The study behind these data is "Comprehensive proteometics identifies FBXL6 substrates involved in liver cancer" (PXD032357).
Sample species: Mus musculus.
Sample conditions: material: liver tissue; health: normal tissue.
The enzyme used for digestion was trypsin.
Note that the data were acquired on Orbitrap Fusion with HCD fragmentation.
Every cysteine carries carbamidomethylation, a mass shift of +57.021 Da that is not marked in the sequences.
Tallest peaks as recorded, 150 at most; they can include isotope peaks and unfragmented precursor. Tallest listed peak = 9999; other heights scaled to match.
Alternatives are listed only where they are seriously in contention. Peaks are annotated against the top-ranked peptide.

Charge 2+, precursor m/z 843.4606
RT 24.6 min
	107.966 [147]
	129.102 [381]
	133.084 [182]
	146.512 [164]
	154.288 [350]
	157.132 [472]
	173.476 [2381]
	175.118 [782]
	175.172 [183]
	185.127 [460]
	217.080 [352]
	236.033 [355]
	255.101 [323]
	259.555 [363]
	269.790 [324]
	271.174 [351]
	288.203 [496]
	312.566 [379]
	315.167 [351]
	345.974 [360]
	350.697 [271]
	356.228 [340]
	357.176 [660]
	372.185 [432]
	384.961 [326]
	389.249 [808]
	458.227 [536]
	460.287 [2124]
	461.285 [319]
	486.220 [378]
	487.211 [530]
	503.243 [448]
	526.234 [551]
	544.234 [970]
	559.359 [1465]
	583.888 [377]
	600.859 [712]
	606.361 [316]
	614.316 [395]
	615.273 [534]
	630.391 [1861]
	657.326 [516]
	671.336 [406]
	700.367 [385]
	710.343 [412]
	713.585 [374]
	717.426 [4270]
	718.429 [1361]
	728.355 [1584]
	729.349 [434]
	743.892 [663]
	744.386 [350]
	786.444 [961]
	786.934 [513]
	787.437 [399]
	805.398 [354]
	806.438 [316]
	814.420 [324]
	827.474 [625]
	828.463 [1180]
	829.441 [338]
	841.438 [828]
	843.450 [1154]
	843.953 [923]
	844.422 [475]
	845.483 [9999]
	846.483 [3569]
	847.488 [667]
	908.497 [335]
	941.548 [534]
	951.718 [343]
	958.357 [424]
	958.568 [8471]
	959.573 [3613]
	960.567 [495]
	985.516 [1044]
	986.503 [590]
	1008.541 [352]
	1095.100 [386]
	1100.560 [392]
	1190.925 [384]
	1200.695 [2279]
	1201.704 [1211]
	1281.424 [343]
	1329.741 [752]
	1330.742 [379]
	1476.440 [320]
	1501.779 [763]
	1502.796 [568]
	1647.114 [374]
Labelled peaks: 175.118 y1, 288.203 y2, 389.249 y3, 460.287 y4, 559.359 y5, 630.391 y6, 717.426 y7, 845.483 y8, 958.568 y9, 1200.695 y10, 600.859 y10^2, 1329.741 y11, 1501.779 y13, 185.127 b2, 357.176 b4, 486.220 b5, 728.355 b6, 841.438 b7, 271.174 y2-NH3, 350.697 y7-NH3^2, 827.474 y8-H2O, 828.463 y8-NH3, 941.548 y9-NH3, 710.343 b6-H2O, 157.132 a2, 458.227 a5, 356.228 int K[GG]I, 372.185 int EK[GG], 487.211 int DEK[GG], 544.234 int GDEK[GG], 718.429 y7 13C, 846.483 y8 13C, 847.488 y8 13C2, 959.573 y9 13C, 1201.704 y10 13C, 1330.742 y11 13C, 1502.796 y13 13C
Proposed peptide: LAGDEK[GG]IQSAVATLR, almost certain
Modified residues: a diglycine remnant of ubiquitin on K6
Precursor mass error: -2.5 ppm
Bonds covered: 12 of 14
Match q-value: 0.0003
Protein: Serine hydroxymethyltransferase, cytosolic (Shmt1, P50431)
Residues whose order the peaks leave open: L1-A2, G3-D4